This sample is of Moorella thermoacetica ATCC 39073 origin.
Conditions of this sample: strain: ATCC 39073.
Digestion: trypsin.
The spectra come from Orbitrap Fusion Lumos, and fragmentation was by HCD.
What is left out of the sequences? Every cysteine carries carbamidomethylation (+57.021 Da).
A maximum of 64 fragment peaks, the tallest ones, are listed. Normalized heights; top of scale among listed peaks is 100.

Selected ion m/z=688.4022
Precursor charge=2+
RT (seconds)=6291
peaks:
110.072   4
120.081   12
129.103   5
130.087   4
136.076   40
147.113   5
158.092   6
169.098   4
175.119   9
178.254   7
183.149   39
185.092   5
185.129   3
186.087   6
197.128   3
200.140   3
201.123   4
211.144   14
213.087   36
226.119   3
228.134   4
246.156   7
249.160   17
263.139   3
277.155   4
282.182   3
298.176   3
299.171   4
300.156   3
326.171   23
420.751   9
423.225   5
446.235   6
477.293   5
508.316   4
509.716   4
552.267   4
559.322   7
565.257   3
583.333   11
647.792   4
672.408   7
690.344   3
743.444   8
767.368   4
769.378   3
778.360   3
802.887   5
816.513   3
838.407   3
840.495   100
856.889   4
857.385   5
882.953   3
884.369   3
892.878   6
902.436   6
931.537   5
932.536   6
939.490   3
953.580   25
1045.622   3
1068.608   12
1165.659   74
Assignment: PLPDLPALLAEAR, confident
Elemental formula: C63H106N16O18
Theoretical neutral mass: 1374.7871 Da
Intensity explained: 65%
Order not fixed by the main ion series: P1-L2, A10-E11
Fragment matches: 158.092 = y1-NH3; 169.098 = int. PA; 175.119 = y1; 183.149 = a2; 185.092 = int. PD-CO; 185.129 = int. AL; 211.144 = b2; 213.087 = int. PD; 246.156 = y2; 282.182 = int. LPA; 326.171 = int. LPD; 420.751 = y8²⁺; 423.225 = b4; 446.235 = y4; 477.293 = y9²⁺; 559.322 = y5; 583.333 = y11²⁺; 672.408 = y6; 743.444 = y7; 840.495 = y8; 953.580 = y9; 1068.608 = y10; 1165.659 = y11